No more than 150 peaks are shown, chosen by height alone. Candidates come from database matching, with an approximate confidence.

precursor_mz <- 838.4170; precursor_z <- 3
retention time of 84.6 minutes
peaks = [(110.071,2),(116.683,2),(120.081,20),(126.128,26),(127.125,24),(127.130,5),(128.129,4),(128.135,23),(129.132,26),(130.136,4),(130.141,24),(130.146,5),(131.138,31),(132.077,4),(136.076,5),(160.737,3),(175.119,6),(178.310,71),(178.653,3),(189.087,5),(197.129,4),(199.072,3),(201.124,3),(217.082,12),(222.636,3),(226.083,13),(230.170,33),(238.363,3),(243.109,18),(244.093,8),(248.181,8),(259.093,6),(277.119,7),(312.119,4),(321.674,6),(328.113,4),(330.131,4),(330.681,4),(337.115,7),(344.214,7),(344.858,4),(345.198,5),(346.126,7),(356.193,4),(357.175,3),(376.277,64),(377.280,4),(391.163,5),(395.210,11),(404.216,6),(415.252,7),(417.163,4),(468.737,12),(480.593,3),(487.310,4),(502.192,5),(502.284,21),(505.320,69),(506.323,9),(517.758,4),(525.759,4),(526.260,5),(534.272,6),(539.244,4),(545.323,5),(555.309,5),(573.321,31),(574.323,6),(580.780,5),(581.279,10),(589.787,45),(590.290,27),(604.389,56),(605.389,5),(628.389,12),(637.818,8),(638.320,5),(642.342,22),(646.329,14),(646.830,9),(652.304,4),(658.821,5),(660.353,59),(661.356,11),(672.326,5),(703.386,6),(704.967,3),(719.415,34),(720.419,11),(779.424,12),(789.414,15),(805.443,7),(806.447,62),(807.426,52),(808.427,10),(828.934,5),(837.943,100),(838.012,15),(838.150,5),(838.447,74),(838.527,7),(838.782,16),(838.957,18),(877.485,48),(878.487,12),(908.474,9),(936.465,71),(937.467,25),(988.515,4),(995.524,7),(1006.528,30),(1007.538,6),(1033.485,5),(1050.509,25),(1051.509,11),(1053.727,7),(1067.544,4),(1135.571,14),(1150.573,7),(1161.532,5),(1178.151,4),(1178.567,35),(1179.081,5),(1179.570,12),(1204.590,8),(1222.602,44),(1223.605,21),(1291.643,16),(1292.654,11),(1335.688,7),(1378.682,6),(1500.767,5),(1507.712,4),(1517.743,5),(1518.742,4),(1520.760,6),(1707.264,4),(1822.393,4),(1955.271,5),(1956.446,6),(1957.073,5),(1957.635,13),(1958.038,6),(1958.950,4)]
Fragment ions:
y1 +K[TMT6plex]: 376.28
y2 +E: 505.32
y3 +V: 604.39
y4 +D: 719.42
y5 +S: 806.45
y6 +A: 877.49
y7 +E: 1006.53
y8 +E: 1135.57
y9 +S: 1222.60
y10 +L: 1335.69
b1 +[TMT6plex]-N: 344.21
b2 +A: 415.25
b3 +S: 502.28
b4 +A: 573.32
b5 +S: 660.35
b6 +F: 807.43
b7 +E: 936.47
b8 +N: 1050.51
b9 +Q: 1178.57
b10 +L: 1291.64
b11 +S: 1378.68
y2-H2O: 487.31
y5-NH3++: 395.21
y7-H2O: 988.52
y9-H2O: 1204.59
b4-H2O: 555.31
b5-H2O: 642.34
b6-H2O: 789.41
b8-NH3: 1033.49
b9-NH3: 1161.53
a4: 545.32
a6: 779.42
a7: 908.47
a9: 1150.57
int SE-CO: 189.09
int SE-H2O: 199.07
int LS: 201.12
int SE: 217.08
int EN-H2O: 226.08
int NQ: 243.11
int EN: 244.09
int EE: 259.09
int FE: 277.12
int EEA-H2O: 312.12
int SEE-H2O: 328.11
int EEA: 330.13
int SEE: 346.13
int NQL: 356.19
int FEN: 391.16
int SEEA: 417.16
Imm-F: 120.08
tag ion: 230.17
tag reporter: 126.13
tag reporter: 127.13
tag reporter: 127.13
tag reporter: 128.13
tag reporter: 128.14
tag reporter: 129.13
tag reporter: 130.14
tag reporter: 130.14
tag reporter: 130.15
tag reporter: 131.14
y1 iso1: 377.28
y2 iso1: 506.32
b4 iso1: 574.32
y3 iso1: 605.39
b5 iso1: 661.36
y4 iso1: 720.42
b6 iso1: 808.43
y6 iso1: 878.49
b7 iso1: 937.47
y7 iso1: 1007.54
b8 iso1: 1051.51
b9 iso1: 1179.57
y9 iso1: 1223.61
b10 iso1: 1292.65
Plausible peptides:
1. [TMT6plex]-NASASFENQLSEEASDVEK[TMT6plex] - secure, 99%
Error: -1.7 ppm
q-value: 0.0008
Measured neutral mass: 2512.229 Da

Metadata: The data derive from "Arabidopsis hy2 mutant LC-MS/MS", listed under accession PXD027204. Species sampled: Arabidopsis thaliana. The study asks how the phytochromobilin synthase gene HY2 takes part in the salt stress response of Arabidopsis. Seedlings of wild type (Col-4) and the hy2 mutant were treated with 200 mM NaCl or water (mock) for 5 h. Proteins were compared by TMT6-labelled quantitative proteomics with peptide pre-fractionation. Recorded for this sample: strain: Col-4; material: seedlings; genotype: wild type; medium: half-strength Murashige and Skoog, 1% sucrose, agar; fraction: 5. Proteins were cut into peptides with trypsin. Instrument: Orbitrap Fusion Lumos, HCD.